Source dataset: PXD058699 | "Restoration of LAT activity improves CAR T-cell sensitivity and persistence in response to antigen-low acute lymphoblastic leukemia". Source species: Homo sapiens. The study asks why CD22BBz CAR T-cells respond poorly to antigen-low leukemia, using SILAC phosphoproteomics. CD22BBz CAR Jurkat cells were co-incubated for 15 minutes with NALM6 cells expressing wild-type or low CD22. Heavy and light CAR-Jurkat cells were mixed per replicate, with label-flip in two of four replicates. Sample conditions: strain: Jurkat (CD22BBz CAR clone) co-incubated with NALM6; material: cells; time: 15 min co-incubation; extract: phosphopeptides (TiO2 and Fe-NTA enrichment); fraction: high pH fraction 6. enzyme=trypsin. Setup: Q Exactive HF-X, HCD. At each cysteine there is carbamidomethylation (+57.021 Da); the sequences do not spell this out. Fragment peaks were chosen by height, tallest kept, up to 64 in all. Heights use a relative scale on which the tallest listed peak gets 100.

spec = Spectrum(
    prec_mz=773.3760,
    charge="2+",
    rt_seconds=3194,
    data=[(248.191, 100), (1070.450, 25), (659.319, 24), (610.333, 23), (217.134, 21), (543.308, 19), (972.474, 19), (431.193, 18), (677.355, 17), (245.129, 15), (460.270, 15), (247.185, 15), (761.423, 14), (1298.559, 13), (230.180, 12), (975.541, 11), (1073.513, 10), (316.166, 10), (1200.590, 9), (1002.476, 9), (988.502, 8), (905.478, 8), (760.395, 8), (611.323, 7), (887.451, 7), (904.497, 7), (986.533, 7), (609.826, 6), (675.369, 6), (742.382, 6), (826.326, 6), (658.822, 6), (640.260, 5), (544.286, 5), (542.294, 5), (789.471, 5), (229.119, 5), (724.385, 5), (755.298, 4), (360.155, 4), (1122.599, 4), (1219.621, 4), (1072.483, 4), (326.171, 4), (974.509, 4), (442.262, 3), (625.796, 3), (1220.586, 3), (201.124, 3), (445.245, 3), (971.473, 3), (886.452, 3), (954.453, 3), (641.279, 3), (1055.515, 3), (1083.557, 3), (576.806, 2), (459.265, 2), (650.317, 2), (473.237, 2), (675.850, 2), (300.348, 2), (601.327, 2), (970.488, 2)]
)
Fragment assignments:
248.19 y(2)
460.27 y(4)
641.28 y(5)
887.45 y(8)
1002.48 y(9)
1073.51 y(10)
1220.59 y(11)
659.32 y(12)++
229.12 b(2)
326.17 b(3)
473.24 b(4)
905.48 b(9)
1298.56 b(12)
230.18 y(2)-H2O
442.26 y(4)-H2O
543.31 y(5)-H3PO4
789.47 y(8)-H3PO4
904.50 y(9)-H3PO4
975.54 y(10)-H3PO4
1055.52 y(10)-H2O
1122.60 y(11)-H3PO4
610.33 y(12)-H3PO4++
650.32 y(12)-H2O++
988.50 b(10)-H3PO4
1200.59 b(12)-H3PO4
201.12 a(2)
445.25 a(4)
724.39 precursor-H3PO4++
217.13 internal-PF-CO
245.13 internal-PF
316.17 internal-PFA
360.16 internal-DPF
431.19 internal-DPFA
Match: LDPFADGGK[Label:2H(4)]T[Phospho]PDPK[Label:2H(4)]
Certainty: very high
Molecular formula: C65H93[2H]8N16O25P
Calculated monoisotopic mass: 1544.7364 Da
Intensity explained: 66%
Bond coverage: 8 of 13
Protein match: Splicing factor 3B subunit 1 (SF3B1, O75533)
Residues: 133-146
Protein's organism: Homo sapiens